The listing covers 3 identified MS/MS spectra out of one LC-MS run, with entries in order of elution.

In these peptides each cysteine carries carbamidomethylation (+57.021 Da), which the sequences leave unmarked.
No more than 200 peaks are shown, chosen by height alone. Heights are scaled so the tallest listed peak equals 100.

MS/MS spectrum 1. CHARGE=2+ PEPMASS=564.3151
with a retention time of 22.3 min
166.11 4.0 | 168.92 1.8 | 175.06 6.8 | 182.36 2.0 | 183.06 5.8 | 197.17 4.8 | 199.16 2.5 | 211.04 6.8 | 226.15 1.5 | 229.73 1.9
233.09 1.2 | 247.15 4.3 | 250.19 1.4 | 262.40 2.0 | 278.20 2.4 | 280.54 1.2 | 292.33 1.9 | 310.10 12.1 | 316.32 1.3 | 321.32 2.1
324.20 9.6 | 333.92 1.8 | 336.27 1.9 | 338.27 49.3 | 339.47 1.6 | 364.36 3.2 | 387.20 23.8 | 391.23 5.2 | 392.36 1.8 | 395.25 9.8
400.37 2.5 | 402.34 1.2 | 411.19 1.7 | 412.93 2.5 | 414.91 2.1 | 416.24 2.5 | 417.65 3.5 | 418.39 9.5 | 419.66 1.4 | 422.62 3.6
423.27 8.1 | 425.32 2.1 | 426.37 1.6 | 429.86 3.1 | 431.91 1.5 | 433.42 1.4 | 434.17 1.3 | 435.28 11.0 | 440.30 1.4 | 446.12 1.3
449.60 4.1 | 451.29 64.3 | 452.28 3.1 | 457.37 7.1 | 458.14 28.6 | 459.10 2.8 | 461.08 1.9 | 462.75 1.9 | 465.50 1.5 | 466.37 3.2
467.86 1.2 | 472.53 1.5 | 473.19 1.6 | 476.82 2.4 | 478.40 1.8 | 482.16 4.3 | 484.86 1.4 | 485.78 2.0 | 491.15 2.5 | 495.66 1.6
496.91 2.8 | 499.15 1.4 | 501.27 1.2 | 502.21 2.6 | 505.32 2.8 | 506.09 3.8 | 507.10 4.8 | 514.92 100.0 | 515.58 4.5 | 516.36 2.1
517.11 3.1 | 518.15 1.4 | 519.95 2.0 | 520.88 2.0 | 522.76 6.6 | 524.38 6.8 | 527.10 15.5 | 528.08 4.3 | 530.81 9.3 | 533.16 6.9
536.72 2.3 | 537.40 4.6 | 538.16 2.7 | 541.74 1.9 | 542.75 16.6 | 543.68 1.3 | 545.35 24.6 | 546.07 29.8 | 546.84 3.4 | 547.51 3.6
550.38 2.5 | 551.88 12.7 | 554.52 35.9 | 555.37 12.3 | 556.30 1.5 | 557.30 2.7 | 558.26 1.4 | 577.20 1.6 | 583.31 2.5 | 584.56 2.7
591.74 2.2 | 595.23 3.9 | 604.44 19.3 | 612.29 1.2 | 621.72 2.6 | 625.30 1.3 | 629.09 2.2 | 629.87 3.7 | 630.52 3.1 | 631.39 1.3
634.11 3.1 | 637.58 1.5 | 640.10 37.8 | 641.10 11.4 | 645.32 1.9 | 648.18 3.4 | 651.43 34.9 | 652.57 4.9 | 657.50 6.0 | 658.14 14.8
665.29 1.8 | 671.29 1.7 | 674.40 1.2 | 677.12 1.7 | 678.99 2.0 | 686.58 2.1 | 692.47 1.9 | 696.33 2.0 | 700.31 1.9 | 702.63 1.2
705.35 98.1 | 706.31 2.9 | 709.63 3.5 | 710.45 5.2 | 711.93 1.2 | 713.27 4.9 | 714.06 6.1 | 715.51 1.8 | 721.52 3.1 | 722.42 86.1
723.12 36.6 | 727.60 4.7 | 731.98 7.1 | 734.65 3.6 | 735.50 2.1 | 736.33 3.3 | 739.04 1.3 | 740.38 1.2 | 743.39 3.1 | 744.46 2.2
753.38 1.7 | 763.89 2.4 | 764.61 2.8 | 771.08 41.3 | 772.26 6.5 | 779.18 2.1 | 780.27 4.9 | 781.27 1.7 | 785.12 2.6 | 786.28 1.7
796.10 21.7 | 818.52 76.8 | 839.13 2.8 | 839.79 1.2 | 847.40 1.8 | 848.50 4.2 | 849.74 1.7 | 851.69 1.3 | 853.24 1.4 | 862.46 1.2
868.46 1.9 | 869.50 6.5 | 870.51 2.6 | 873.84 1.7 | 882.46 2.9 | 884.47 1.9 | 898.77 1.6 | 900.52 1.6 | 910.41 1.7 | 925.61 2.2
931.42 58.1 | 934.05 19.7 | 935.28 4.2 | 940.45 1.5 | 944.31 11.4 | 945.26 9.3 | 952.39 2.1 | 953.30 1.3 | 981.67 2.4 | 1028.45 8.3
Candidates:
1. VPIITADEAAK (highly likely, 90%)
Fragment ions:
* 197.17 = b_2+
* 310.10 = b_3+
* 395.25 = a_4+
* 418.39 = y_4+
* 423.27 = b_4+
* 514.92 = y_10++
* 524.38 = b_5+
* 604.44 = y_6+
* 705.35 = y_7+
* 706.31 = y_7+ isotope
* 710.45 = b_7+
* 818.52 = y_8+
* 931.42 = y_9+
* 981.67 = b_10+
* 1028.45 = y_10+

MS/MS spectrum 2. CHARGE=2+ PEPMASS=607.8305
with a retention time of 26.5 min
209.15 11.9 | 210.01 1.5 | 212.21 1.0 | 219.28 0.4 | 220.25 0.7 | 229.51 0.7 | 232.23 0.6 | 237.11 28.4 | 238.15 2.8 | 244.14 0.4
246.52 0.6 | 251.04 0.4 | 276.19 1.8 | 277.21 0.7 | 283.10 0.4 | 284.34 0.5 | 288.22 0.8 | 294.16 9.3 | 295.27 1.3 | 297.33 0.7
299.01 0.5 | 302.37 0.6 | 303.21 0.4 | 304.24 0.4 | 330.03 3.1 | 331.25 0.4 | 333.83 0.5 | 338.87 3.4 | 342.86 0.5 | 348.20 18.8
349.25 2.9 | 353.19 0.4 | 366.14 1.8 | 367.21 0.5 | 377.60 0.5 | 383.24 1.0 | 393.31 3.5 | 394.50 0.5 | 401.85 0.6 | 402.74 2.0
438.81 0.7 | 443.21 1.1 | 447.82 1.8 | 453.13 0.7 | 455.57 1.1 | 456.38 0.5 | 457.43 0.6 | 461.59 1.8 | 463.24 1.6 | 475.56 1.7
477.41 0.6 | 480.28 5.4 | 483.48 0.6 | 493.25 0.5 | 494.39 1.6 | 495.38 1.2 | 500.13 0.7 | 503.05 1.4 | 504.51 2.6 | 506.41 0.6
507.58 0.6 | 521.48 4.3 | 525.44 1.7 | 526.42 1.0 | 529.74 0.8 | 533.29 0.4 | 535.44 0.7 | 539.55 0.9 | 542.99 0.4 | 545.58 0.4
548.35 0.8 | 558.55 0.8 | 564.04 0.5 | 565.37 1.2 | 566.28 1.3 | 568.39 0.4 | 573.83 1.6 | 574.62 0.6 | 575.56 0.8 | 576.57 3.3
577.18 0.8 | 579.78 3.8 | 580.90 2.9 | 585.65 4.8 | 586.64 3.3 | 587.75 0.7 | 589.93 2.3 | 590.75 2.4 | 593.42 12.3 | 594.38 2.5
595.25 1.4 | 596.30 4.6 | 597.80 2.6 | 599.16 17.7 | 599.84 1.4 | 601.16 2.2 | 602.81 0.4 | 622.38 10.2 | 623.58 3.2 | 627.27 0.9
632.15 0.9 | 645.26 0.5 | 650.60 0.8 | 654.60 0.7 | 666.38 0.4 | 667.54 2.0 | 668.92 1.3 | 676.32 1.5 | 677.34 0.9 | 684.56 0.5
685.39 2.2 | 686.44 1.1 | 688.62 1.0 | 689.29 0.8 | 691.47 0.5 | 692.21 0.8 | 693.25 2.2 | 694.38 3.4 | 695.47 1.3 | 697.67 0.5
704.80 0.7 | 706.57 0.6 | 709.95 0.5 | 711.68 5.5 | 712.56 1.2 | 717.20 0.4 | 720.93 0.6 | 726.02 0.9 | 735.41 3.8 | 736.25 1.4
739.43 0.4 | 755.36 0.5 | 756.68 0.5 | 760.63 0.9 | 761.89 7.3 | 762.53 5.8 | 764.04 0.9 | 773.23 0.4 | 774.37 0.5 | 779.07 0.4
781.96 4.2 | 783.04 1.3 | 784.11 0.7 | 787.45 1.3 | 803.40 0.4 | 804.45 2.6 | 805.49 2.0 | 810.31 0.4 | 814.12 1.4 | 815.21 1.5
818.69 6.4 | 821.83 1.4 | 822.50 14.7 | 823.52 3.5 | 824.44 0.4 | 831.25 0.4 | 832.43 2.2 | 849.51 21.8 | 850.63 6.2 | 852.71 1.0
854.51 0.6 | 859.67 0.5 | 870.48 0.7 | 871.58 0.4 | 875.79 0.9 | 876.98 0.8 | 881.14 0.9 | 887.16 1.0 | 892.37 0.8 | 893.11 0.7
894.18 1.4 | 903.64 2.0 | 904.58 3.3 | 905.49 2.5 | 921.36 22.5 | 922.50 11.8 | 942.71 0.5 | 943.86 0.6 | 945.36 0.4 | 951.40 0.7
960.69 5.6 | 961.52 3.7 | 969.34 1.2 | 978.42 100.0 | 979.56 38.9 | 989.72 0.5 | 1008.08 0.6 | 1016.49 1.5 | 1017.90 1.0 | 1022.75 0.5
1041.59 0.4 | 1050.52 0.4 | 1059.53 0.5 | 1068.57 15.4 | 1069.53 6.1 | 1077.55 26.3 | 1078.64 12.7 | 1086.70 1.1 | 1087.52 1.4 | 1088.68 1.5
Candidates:
1. HVENITQVFK (almost certain, 99%)
Fragment ions:
* 209.15 = a_2+
* 237.11 = b_2+
* 294.16 = y_2+
* 348.20 = b_3-H2O+
* 393.31 = y_3+
* 394.50 = y_3+ isotope
* 480.28 = b_4+
* 593.42 = b_5+
* 594.38 = b_5+ isotope
* 599.16 = precursor-H2O++
* 622.38 = y_5+
* 623.58 = y_5+ isotope
* 694.38 = b_6+
* 695.47 = b_6+ isotope
* 735.41 = y_6+
* 736.25 = y_6+ isotope
* 804.45 = b_7-H2O+
* 822.50 = b_7+
* 823.52 = b_7+ isotope
* 832.43 = y_7-NH3+
* 849.51 = y_7+
* 850.63 = y_7+ isotope
* 921.36 = b_8+
* 922.50 = b_8+ isotope
* 978.42 = y_8+
* 979.56 = y_8+ isotope
* 1068.57 = b_9+
* 1069.53 = b_9+ isotope
* 1077.55 = y_9+
* 1078.64 = y_9+ isotope

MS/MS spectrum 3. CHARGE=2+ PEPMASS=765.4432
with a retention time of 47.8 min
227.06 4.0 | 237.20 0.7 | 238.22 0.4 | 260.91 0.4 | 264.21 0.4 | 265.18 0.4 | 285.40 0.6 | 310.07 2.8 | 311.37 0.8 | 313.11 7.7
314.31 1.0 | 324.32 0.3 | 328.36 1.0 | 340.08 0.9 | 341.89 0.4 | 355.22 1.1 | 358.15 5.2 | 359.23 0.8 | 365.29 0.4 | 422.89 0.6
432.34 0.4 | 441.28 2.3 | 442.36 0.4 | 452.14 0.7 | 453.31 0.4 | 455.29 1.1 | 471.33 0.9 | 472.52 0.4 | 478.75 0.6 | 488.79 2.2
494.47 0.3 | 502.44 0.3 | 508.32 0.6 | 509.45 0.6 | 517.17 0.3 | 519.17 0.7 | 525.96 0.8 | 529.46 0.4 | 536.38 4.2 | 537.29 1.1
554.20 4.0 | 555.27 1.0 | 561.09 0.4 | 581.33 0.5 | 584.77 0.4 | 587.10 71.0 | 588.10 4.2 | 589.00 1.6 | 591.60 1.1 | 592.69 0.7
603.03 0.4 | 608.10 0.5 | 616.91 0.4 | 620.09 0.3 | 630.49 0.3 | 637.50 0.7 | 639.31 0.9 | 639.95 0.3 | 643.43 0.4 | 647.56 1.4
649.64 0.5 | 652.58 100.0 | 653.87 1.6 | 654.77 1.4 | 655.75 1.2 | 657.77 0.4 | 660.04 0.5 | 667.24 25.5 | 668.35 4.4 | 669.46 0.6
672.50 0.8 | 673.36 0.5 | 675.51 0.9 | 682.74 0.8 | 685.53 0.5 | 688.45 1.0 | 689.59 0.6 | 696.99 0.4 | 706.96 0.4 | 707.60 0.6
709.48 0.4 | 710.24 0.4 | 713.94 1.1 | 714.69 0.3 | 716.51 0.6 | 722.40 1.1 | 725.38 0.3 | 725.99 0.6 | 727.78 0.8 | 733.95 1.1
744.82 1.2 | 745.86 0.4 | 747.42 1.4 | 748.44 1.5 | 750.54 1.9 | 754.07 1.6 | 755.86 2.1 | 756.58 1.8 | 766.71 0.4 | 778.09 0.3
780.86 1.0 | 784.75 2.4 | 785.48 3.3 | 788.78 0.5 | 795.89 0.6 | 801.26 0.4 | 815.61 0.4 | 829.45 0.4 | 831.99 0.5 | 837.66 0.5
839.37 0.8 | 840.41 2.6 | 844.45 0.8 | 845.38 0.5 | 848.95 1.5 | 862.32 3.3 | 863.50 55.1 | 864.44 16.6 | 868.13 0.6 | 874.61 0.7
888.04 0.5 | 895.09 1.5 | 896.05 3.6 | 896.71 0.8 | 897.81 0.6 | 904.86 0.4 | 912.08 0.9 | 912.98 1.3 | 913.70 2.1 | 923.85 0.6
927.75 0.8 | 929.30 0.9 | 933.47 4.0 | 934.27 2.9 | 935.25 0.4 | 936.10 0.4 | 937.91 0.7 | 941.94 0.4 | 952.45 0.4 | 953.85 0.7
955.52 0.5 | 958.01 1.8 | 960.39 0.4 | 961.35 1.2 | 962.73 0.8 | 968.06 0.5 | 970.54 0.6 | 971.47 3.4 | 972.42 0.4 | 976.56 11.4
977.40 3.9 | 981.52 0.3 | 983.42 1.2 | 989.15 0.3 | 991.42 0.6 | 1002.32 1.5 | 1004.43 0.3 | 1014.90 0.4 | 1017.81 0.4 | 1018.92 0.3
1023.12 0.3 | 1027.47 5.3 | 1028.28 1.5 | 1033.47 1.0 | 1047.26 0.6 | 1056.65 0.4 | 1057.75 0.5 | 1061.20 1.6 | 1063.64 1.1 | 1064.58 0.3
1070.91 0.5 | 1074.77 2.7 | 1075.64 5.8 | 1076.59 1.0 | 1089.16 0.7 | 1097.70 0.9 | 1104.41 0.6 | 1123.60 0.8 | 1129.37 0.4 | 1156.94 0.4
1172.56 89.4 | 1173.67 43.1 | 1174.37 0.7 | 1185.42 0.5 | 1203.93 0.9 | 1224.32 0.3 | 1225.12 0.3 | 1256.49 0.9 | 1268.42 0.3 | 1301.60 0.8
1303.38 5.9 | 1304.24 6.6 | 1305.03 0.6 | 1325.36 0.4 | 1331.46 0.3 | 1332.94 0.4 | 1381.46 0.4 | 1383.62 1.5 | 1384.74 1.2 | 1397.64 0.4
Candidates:
1. LLMPVIPEETFIK (highly likely, 90%)
Fragment ions:
* 227.06 = b_2+
* 358.15 = b_3+
* 359.23 = b_3+ isotope
* 488.79 = y_8++
* 536.38 = b_5-H2O+
* 537.29 = b_5-H2O+ isotope
* 554.20 = b_5+
* 555.27 = b_5+ isotope
* 587.10 = y_10++
* 652.58 = y_11++
* 667.24 = b_6+
* 668.35 = b_6+ isotope
* 863.50 = y_7+
* 864.44 = y_7+ isotope
* 976.56 = y_8+
* 977.40 = y_8+ isotope
* 1075.64 = y_9+
* 1076.59 = y_9+ isotope
* 1172.56 = y_10+
* 1173.67 = y_10+ isotope

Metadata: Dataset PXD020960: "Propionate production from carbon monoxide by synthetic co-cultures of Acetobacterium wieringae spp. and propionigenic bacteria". Species in the dataset: Acetobacterium wieringae and Anaerotignum neopropionicum DSM 3847. Sample details: strain: Acetobacterium wieringae strain JM + Anaerotignum neopropionicum DSM 3847; material: cell pellet; treatment: carbon monoxide with 20 mM acetate; medium: basal medium with 1 mM formate, 0.1 g/L yeast extract, 20 mM acetate, CO/N2/CO2 (50:30:20) headspace; time: day 15; extract: SDS lysate, in-gel trypsin digest; fraction: gel slice 1. Proteolytic enzyme: trypsin. How were the spectra acquired? On LTQ Orbitrap, using CID. MS2 resolution: low (0.5 m/z tolerance).